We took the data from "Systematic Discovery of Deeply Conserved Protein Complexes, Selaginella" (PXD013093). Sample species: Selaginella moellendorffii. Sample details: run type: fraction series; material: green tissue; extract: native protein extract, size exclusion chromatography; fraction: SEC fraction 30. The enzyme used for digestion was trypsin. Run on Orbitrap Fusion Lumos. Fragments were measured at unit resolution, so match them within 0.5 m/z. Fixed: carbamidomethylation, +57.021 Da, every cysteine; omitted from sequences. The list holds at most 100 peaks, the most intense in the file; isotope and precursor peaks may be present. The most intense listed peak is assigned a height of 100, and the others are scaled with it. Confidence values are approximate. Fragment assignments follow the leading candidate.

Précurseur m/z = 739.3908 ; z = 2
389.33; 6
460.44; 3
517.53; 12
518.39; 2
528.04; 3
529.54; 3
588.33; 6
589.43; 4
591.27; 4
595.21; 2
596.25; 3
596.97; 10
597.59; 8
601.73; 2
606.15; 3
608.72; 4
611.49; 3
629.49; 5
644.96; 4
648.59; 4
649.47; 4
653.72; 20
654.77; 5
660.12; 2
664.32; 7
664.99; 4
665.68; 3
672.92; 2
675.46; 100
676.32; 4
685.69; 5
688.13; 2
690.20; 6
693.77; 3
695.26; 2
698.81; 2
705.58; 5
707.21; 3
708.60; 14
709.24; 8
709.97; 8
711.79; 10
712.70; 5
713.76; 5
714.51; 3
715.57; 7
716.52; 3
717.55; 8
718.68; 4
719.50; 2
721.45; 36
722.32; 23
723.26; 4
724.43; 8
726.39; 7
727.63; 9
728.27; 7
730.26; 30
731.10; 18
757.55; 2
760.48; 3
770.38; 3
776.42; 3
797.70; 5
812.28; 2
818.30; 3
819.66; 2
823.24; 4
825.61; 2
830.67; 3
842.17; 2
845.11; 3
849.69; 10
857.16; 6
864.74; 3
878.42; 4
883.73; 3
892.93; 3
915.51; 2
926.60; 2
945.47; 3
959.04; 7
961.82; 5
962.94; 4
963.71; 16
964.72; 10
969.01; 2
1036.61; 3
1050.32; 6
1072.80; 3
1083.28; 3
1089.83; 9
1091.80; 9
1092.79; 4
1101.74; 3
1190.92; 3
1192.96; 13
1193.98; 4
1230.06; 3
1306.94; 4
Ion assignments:
| m/z | ion |
|---|---|
| 460.44 | y4 |
| 517.53 | y5 +G |
| 721.45 | y7 +GF |
| 849.69 | y8 +Q |
| 963.71 | y9 +N |
| 1091.80 | y10 +Q |
| 1192.96 | y11 +T |
| 596.97 | y11^2+ |
| 653.72 | y12^2+ +I |
| 629.49 | b6 |
| 757.55 | b7 +Q |
| 1089.83 | b11 |
| 611.49 | b6-H2O |
| 1072.80 | b11-NH3 |
| 730.26 | precursor-H2O^2+ |
| 518.39 | y5 M+1 |
| 964.72 | y9 M+1 |
| 1092.79 | y10 M+1 |
| 1193.98 | y11 M+1 |
Proposed peptide: TAITQNQGFGATIR 0.99
PTMs: none | Molecular formula: C63H104N20O21 | Calculated monoisotopic mass: 1476.7685 Da | Observed mass: 1476.767 Da | Termini: one end was not made by the enzyme | Residues whose order the peaks leave open: T1-A2, G8-F9, T12-R14